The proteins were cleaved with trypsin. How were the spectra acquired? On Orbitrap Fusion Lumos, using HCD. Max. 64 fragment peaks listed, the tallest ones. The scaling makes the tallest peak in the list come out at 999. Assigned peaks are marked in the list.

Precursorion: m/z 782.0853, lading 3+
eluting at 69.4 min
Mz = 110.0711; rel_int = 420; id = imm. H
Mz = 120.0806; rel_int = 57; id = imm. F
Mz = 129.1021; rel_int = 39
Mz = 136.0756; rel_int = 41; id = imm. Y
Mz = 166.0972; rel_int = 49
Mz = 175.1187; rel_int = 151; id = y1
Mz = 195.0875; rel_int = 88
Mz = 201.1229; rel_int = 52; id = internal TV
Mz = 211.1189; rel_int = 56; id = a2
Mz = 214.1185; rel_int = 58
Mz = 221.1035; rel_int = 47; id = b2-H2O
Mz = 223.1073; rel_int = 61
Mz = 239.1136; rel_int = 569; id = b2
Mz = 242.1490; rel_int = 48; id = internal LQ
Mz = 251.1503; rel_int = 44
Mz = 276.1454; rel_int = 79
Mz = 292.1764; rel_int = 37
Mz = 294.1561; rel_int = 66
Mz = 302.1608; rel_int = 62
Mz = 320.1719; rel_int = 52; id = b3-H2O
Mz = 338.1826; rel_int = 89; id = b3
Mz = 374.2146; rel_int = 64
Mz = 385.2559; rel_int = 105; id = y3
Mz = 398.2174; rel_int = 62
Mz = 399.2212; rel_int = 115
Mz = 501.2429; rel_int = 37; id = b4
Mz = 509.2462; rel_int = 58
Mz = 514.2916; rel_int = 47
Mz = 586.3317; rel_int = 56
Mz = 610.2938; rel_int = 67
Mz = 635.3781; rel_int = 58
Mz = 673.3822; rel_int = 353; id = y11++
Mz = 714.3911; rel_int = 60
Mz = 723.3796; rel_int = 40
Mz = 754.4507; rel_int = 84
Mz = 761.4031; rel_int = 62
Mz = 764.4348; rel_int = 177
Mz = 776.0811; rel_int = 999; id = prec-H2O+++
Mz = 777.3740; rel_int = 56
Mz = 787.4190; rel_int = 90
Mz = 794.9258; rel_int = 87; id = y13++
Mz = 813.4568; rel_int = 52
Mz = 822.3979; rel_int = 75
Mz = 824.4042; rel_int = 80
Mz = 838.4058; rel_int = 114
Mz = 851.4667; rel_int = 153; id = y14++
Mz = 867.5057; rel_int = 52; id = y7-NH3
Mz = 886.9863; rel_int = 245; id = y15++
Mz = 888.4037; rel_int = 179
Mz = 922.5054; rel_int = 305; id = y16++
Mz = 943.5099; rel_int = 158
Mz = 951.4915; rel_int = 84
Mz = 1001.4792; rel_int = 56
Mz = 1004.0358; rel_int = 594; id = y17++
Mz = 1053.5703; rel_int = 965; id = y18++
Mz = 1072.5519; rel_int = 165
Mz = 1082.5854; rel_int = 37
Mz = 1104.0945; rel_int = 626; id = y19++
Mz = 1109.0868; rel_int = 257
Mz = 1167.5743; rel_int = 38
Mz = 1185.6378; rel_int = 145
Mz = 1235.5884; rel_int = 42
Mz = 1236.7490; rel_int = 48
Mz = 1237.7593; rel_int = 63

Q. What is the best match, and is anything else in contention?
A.
* HTVYAALQDFSQVTLREPLR | secure

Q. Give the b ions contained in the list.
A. b2, b3 and b4.

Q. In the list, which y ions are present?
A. y1, y3, y11, y13, y14, y15, y16, y17, y18 and y19.

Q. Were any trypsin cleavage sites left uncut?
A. Yes; the enzyme missed 1, after R16.